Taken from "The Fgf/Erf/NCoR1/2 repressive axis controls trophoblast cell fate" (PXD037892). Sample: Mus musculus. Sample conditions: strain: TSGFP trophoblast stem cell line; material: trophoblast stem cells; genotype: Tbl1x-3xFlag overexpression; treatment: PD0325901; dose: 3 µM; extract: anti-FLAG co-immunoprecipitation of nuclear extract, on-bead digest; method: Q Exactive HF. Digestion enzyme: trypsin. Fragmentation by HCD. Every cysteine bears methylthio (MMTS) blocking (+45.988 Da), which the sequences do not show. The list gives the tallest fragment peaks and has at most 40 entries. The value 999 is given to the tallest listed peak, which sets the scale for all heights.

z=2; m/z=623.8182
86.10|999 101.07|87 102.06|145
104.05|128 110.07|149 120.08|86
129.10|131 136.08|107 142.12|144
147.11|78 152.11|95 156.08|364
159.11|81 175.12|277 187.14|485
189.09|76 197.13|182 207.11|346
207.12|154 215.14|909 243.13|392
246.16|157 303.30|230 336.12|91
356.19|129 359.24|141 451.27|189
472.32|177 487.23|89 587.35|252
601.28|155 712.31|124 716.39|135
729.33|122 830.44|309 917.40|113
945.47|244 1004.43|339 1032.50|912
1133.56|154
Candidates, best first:
  LTSDNEDLLAR: 0.99
Elemental formula: C51H87N15O21
Matched intensity: 57%
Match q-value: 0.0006
Protein's organism: Mus musculus
Observed mass: 1245.622 Da
Fragment assignments: 86.10 is imm L/I, 102.06 is imm E, 175.12 is y1, 187.14 is a2, 189.09 is internal TS, 197.13 is b2-H2O, 215.14 is b2, 246.16 is y2, 359.24 is y3, 472.32 is y4, 587.35 is y5, 716.39 is y6, 830.44 is y7, 945.47 is y8, 1032.50 is y9